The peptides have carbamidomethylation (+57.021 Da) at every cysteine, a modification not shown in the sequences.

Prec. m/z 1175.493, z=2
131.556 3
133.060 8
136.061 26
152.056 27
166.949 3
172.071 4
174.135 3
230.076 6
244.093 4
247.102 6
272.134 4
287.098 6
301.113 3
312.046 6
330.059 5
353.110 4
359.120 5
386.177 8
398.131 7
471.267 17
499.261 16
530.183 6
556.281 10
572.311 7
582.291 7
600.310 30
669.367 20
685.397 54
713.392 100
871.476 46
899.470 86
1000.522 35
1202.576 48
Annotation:
ion	m/z
b6	713.392
b7	899.470
a6	685.397
b10	1202.576
a7	871.476
b8	1000.522
b5	600.310
a4	471.267
b4	499.261
b3	386.177
y1	133.060
a5	572.311
y2	247.102
y6-NH3	530.183
y3-NH3	287.098
y2-NH3	230.076
int(QDD)	359.120
b2	272.134
int(DQ)	244.093
int(GN)	172.071
int(EGN)	301.113
Best candidate: RDNLTLWTSDQQDDDGGEGNN, probability 0.99
Chemical formula: C93H140N30O42 | Monoisotopic mass: 2348.9741 Da | Explained intensity: 81% | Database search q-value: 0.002 | Protein match: 14-3-3 protein gamma (YWHAG, P61981) | Organism: Homo sapiens

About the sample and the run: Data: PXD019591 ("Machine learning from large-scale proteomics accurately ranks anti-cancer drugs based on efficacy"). Sampled organism(s): Homo sapiens. Sample conditions: material: cancer cell line. The peptides come from proteins digested with trypsin. The mass spectrometer was Q Exactive Plus.